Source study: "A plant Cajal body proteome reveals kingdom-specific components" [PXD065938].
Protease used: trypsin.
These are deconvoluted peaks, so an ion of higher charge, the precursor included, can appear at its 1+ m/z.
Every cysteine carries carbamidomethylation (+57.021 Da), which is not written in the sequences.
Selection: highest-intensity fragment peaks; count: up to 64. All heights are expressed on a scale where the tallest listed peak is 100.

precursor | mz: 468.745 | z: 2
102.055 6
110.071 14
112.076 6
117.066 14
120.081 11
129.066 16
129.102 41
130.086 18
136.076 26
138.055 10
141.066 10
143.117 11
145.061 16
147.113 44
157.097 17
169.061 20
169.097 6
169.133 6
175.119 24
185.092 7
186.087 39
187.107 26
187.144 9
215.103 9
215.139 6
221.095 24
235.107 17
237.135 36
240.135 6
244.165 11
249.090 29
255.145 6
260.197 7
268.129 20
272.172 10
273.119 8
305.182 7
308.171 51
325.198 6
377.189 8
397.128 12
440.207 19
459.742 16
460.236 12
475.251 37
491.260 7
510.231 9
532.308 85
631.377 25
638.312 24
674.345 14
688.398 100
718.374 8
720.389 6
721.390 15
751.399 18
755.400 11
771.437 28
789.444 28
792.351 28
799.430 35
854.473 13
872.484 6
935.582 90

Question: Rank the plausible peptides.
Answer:
#1 M[Oxidation]TGVGNTLK 0.99

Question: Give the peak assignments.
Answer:
129.10: y1-H2O
130.09: y1-NH3
147.11: y1
185.09: b2-CH4SO
221.10: a2
249.09: b2
260.20: y2
273.12: GNT internal
459.74: precursor-H2O++
532.31: y5
631.38: y6
688.40: y7
771.44: y8-H2O
789.44: y8

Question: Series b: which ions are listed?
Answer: b2.

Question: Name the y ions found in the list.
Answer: y1, y2, y5, y6, y7 and y8.